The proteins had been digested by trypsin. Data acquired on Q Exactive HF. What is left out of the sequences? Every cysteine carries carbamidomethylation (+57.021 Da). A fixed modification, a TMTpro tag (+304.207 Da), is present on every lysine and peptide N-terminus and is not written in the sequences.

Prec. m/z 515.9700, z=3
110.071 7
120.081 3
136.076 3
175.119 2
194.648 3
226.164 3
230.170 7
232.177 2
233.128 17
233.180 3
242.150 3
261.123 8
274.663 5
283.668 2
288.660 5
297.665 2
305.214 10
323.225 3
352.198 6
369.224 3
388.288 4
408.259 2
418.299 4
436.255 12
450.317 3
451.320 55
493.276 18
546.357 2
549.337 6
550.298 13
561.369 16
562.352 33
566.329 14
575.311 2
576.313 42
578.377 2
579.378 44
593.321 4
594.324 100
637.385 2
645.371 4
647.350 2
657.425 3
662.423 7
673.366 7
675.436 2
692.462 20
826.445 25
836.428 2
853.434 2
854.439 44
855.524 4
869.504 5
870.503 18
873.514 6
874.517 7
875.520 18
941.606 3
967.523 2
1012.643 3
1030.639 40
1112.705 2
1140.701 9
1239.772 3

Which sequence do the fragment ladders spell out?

A neutral mass of 1544.888 Da follows from the precursor at m/z 515.9700 with charge 3+.

Reading the y ions from the C-terminus, with water plus a proton (19.018) as the start:
y1 451.320: +432.302 = K(+304.21)
y2 579.378: +128.058 = Q
y3 692.462: +113.084 = L/I
y4 855.524: +163.062 = Y
Difference between MH+ and the last y ion: 690.37 = residues left unassigned

b ladder (N-terminus first), start = proton (1.007):
b1 436.255: +435.248 = M with the terminal +304.21
b2 493.276: +57.021 = G
b3 594.324: +101.048 = T
b5 854.439: +260.115 = a gap that could be L/I + M(+15.99), or P + Y
b6 967.523: +113.084 = L/I
From the last b ion up to MH+ less water: 560.36 = a gap that could be K(+304.21) + Q

Across the two ladders, b 594.324 to the complement of y 855.524: 97.05 = P

The matched sequence, MGTPYLQK, has a theoretical mass of 1544.888 Da. The mass differences alone cannot distinguish L from I.

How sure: 99%
Annotation:
- immonium Y, 136.076
- y1++, 226.164
- internal PY-CO, 233.128
- internal LQ, 242.150
- internal PY, 261.123
- intact tag, 305.214
- a1, 408.259
- b1, 436.255
- y1, 451.320
- b2, 493.276
- y2-H2O, 561.369
- y2-NH3, 562.352
- a3, 566.329
- b3-H2O, 576.313
- y2, 579.378
- b3, 594.324
- b4-H2O, 673.366
- y3-NH3, 675.436
- y3, 692.462
- a5, 826.445
- b5-H2O, 836.428
- b5, 854.439
- y4, 855.524
- b6, 967.523